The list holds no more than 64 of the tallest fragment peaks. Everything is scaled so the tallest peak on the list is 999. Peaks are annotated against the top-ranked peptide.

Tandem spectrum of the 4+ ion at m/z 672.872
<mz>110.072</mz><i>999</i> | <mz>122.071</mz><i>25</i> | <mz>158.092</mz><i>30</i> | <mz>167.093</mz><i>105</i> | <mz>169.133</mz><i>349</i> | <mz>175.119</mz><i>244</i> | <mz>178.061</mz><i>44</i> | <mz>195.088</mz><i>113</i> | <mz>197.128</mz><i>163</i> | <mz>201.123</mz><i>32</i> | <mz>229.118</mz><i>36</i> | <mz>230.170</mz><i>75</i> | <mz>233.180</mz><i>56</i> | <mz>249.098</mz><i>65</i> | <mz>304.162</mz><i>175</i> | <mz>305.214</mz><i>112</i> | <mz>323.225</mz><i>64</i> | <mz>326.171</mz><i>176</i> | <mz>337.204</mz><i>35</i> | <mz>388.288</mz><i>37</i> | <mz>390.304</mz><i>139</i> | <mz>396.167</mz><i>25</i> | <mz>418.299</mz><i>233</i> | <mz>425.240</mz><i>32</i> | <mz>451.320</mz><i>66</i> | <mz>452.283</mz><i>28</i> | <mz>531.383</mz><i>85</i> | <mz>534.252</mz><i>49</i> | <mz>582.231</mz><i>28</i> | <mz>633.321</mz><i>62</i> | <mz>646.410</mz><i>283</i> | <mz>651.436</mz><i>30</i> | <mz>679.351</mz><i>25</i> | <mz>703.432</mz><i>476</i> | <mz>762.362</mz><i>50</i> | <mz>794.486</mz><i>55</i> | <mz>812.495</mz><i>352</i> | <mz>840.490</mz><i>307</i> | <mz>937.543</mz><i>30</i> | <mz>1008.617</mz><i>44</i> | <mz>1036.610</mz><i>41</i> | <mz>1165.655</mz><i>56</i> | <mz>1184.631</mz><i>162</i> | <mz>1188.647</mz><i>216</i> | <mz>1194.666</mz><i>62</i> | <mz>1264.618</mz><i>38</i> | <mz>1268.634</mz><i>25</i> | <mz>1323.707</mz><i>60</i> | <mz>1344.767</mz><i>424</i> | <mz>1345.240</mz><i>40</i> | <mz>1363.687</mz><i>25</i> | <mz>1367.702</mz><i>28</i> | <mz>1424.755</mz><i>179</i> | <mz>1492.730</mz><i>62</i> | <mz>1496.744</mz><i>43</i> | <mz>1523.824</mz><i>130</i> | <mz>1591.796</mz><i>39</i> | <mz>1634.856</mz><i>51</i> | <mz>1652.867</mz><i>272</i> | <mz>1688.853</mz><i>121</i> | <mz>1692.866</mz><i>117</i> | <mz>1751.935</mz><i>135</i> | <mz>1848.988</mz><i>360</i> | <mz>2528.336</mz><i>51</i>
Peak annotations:
175.119 → y1
304.162 → y2
534.252 → y4
633.321 → y5
762.362 → y6
1194.666 → y7
1323.707 → y8
1424.755 → y9
1523.824 → y10
1652.867 → y11
1751.935 → y12
1848.988 → y13
418.299 → b1
531.383 → b2
646.410 → b3
703.432 → b4
840.490 → b5
937.543 → b6
1036.610 → b7
1165.655 → b8
158.092 → y1-NH3
1634.856 → y11-H2O
390.304 → a1
812.495 → a5
1008.617 → a7
167.093 → GH-CO internal
169.133 → PV-CO internal
195.088 → GH internal
197.128 → PV internal
201.123 → VT internal
229.118 → ID internal
326.171 → PVE internal
425.240 → PVEV internal
110.072 → H immonium
305.214 → intact tag
Peptide call: [+304.2071]-IIDGHPVEVTEK[+304.2071]EVTEER
Certainty: 99%
Chemical formula: C105[13C]14H196N26[15N]4O39
Theoretical neutral mass: 2687.4627 Da
Bond coverage: 16 of 17
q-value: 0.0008
Organism: Python bivittatus
Order not shown by the fragments: T15-E16

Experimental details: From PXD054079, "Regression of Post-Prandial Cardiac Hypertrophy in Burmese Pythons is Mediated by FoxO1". Taxonomy: Python bivittatus. Conditions of this sample: material: heart ventricle tissue; mixed: pooled feeding timepoints (TMT multiplex). Digestion: trypsin. For these measurements the instrument was Q Exactive HF-X. Fragment peaks have been charge-reduced to 1+ wherever their charge could be determined.